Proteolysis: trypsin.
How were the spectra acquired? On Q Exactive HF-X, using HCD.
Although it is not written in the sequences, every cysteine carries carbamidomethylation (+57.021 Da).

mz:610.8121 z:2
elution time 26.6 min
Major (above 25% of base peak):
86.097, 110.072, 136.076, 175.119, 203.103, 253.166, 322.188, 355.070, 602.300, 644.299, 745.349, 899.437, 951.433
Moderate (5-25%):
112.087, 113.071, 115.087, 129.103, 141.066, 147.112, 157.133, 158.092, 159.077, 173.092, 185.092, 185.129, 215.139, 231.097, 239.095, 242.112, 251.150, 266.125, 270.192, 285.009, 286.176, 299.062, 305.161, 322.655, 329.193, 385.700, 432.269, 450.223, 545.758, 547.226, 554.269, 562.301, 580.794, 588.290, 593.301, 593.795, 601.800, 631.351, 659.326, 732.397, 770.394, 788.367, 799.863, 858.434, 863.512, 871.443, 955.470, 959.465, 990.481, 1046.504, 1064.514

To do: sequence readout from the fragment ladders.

The precursor, m/z 610.8121 with charge state 2+, has neutral mass 1219.610 Da.

y series (read from the C-terminus; start 19.018, water plus a proton):
y1 175.119: +156.101 = R
y2 322.188: +147.069 = F
y4 588.290: +266.102 = a mass that would fit E + H
y5 659.326: +71.036 = A
y6 788.367: +129.041 = E
y7 951.433: +163.066 = Y
MH+ - last y ion: 269.18 = a mass that would fit L/I + R

Reading from the N-terminal end, the b series starts at a proton (1.007):
b2 270.192: +269.185 = a mass that would fit L/I + R
b4 562.301: +292.109 = a mass that would fit E + Y
b6 770.394: +208.093 = a mass that would fit A + H
b7 899.437: +129.043 = E
b8 1046.504: +147.067 = F
Last b -> MH+ - H2O (whole peptide): 156.10 = R

Between the cleavages of b 770.394 and y 588.290, by the precursor mass: 137.06 = H

So far the sequence reads <gap 269.185>YEAHEFR, with masses in place of the unread parts.

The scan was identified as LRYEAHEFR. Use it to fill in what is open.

Gap 269.185 -> LR (269.185)
Peptide mass: 1219.610 Da (calculated).

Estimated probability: 99%
Labelled peaks: imm(L/I) (86.10) | imm(H) (110.07) | imm(R-NH3) (112.09) | imm(Y) (136.08) | y1-NH3 (158.09) | y1 (175.12) | b2-NH3 (253.17) | b2 (270.19) | y2-NH3 (305.16) | y2 (322.19) | b6^2 (385.70) | b7^2 (450.22) | y8-NH3^2 (545.76) | y8^2 (554.27) | b4 (562.30) | y4 (588.29) | p-H2O^2 (601.80) | p-NH3^2 (602.30) | y5 (659.33) | b6 (770.39) | y6 (788.37) | a7 (871.44) | b7 (899.44) | y7 (951.43) | b8 (1046.50)